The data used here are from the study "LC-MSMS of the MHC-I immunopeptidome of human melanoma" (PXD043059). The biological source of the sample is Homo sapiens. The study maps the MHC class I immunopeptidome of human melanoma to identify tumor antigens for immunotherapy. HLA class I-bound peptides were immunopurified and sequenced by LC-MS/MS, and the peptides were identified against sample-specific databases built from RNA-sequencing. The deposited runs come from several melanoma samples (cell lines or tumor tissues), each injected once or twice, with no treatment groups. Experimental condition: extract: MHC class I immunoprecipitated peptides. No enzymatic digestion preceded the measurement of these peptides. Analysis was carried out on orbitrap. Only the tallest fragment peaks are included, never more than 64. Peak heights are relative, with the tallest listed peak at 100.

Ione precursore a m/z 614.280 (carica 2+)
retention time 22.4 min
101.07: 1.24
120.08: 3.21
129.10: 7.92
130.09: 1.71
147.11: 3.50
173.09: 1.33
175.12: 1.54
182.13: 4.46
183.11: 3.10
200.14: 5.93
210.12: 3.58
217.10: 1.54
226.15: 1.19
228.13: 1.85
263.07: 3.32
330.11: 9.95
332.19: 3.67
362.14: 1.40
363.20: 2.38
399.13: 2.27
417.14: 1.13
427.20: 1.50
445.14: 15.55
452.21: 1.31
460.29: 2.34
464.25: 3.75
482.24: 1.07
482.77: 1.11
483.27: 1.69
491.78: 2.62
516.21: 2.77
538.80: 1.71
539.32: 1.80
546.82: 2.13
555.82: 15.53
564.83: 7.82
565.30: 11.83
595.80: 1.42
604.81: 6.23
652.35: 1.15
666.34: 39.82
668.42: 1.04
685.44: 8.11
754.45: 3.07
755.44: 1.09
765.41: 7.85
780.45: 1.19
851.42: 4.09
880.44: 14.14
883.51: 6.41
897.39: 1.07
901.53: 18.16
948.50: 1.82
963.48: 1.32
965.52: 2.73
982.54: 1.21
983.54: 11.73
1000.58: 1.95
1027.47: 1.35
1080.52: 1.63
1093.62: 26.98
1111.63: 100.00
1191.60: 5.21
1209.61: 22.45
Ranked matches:
1) EAM[+15.9949]DVTTTSTR [firm, 99%]
Theoretical neutral mass: 1226.5449 Da
Intensity explained: 26%
Species: Homo sapiens
Observed mass: 1226.545 Da
Fragment matches:
101.07: 1.24 = ?
120.08: 3.21 = ?
129.10: 7.92 = ?
130.09: 1.71 = ?
147.11: 3.50 = ?
173.09: 1.33 = a2
175.12: 1.54 = y1
182.13: 4.46 = ?
183.11: 3.10 = ?
200.14: 5.93 = ?
210.12: 3.58 = ?
217.10: 1.54 = ?
226.15: 1.19 = ?
228.13: 1.85 = ?
263.07: 3.32 = ?
330.11: 9.95 = b3-18
332.19: 3.67 = ?
362.14: 1.40 = int M[+15.9949]DV
363.20: 2.38 = y3
399.13: 2.27 = ?
417.14: 1.13 = ?
427.20: 1.50 = ?
445.14: 15.55 = b4-18
452.21: 1.31 = ?
460.29: 2.34 = ?
464.25: 3.75 = y4
482.24: 1.07 = ?
482.77: 1.11 = ?
483.27: 1.69 = ?
491.78: 2.62 = ?
516.21: 2.77 = ?
538.80: 1.71 = ?
539.32: 1.80 = ?
546.82: 2.13 = ?
555.82: 15.53 = ?
564.83: 7.82 = ?
565.30: 11.83 = y5
595.80: 1.42 = ?
604.81: 6.23 = ?
652.35: 1.15 = ?
666.34: 39.82 = y6
668.42: 1.04 = ?
685.44: 8.11 = ?
754.45: 3.07 = ?
755.44: 1.09 = ?
765.41: 7.85 = y7
780.45: 1.19 = ?
851.42: 4.09 = ?
880.44: 14.14 = y8
883.51: 6.41 = ?
897.39: 1.07 = ?
901.53: 18.16 = ?
948.50: 1.82 = ?
963.48: 1.32 = ?
965.52: 2.73 = ?
982.54: 1.21 = ?
983.54: 11.73 = ?
1000.58: 1.95 = ?
1027.47: 1.35 = y9
1080.52: 1.63 = ?
1093.62: 26.98 = ?
1111.63: 100.00 = ?
1191.60: 5.21 = ?
1209.61: 22.45 = ?